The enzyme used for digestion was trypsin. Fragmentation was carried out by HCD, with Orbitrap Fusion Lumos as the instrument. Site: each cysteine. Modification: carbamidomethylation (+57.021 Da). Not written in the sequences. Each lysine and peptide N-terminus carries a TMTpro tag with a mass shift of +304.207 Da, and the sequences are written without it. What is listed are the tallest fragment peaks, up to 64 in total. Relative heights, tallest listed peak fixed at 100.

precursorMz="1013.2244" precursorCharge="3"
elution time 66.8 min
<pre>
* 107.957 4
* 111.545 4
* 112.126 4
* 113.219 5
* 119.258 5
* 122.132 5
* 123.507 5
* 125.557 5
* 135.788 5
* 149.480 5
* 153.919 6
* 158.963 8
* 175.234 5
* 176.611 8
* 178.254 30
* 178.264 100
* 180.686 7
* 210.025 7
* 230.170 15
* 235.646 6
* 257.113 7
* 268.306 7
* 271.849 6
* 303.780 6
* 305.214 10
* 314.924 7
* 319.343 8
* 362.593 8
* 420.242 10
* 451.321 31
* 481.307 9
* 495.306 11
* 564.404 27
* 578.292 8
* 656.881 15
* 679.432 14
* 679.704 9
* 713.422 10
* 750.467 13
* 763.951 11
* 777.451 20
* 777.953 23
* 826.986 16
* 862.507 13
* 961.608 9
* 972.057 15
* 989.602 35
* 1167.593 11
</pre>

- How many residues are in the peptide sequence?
  19 amino acid residues.

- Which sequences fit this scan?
  #1 DKHPPELQVAFADCAADIK	99%

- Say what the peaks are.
  451.321 [y1+] | 564.404 [y2+] | 679.432 [y3+] | 750.467 [y4+] | 1167.593 [y8+] | 420.242 [b1+] | 989.602 [b3+] | 495.306 [b3++] | 656.881 [b6++] | 713.422 [b7++] | 777.451 [b8++] | 826.986 [b9++] | 862.507 [b10++] | 961.608 [a3+] | 305.214 [whole tag] | 777.953 [b8++ isotope]

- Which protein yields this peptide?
  Small ribosomal subunit protein mS39 (Ptcd3, Q14C51), residues 538 to 556.

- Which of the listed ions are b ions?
  b1, b3, b6, b7, b8, b9 and b10.

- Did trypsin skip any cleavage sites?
  Cleavage was missed after K2, for a total of 1.

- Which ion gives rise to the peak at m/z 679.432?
  m/z: 679.432 | Ion: y3+ | Description: the last 3 residues (DIK), charge 1+